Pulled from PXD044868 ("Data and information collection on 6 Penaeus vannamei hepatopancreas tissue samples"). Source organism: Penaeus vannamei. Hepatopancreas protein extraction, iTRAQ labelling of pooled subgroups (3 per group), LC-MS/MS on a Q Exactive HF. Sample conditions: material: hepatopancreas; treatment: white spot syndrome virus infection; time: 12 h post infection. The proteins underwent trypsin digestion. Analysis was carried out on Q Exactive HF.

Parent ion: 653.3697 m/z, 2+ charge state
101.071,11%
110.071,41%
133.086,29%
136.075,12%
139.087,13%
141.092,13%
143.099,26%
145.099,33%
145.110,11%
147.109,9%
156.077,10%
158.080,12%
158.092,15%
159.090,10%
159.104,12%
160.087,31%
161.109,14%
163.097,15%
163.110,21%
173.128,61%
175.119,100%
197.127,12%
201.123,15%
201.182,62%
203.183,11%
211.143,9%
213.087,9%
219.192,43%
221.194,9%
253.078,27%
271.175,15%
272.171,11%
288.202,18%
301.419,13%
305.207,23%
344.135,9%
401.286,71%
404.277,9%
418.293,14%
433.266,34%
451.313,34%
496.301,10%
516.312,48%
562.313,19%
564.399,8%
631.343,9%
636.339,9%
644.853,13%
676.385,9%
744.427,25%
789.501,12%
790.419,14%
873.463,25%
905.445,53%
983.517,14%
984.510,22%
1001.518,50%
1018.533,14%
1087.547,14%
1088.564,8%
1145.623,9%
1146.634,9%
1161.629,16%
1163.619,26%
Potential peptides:
- [+304.2054]-QELDDILR, probability 99%
Mods: an iTRAQ 8-plex tag on the N-terminus
Precursor mass error: +0.4 ppm
Explained intensity: 39%
Cleavages seen: 7 of 7
Assignments:
101.071	immonium Q
158.092	y1-NH3+
175.119	y1+
271.175	y2-NH3+
288.202	y2+
401.286	y3+
433.266	b1+
516.312	y4+
562.313	b2+
631.343	y5+
644.853	precursor-NH3++
744.427	y6+
790.419	b4+
873.463	y7+
905.445	b5+
1001.518	b6-NH3+
1018.533	b6+